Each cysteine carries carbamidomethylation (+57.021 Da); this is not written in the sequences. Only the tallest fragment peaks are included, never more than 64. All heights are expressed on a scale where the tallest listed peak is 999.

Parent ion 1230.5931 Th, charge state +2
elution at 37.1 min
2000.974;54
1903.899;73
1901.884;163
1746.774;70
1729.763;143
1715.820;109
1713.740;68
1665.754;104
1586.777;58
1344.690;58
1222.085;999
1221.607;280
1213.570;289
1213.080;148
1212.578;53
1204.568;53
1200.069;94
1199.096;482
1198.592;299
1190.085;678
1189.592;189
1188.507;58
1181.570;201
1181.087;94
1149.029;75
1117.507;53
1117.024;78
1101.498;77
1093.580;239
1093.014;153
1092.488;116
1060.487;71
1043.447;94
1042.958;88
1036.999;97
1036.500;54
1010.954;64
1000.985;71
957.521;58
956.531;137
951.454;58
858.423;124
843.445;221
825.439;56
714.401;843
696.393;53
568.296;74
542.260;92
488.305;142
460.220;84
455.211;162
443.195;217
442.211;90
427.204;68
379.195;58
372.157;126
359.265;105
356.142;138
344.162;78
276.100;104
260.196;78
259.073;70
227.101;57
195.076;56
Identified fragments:
227.101  internal EP
259.073  b2-NH3
260.196  y2
276.100  b2
356.142  internal EPE
359.265  y3
372.157  b3-NH3
442.211  b4-H2O
443.195  b4-NH3
455.211  internal PEEV
460.220  b4
488.305  y4
542.260  b5-NH3
568.296  internal PEEVL
696.393  y6-H2O
714.401  y6
825.439  y7-H2O
843.445  y7
858.423  y14²⁺
951.454  y16²⁺
956.531  y8
1000.985  y17²⁺
1036.500  y18²⁺
1036.999  y18²⁺ iso1
1042.958  b18-NH3²⁺
1092.488  b19-NH3²⁺
1093.580  y9
1149.029  b20-NH3²⁺
1198.592  precursor-CH4SO²⁺
1199.096  precursor-CH4SO²⁺ iso1
1221.607  precursor-H2O²⁺
1222.085  precursor-NH3²⁺
1344.690  y11
1586.777  y13
1715.820  y14
1729.763  b15-NH3
1746.774  b15
1901.884  y16
2000.974  y17
Top hit: QM[Oxidation]IAVADENQNHHLEPEEVLK [firm]
PTMs: oxidation on M2; Elemental formula: C104H166N30O37S; Mass error: -1.4 ppm; Intensity explained: 68%; Cleavages seen: 14 of 20; Neutral mass: 2459.172 Da; Residues whose order the peaks leave open: Q1-M2, A6-D7, N9-Q10, N11-H12, P16-E17, L20-K21

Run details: Sample from Homo sapiens. The protease used was trypsin. Note that fragmentation was by HCD.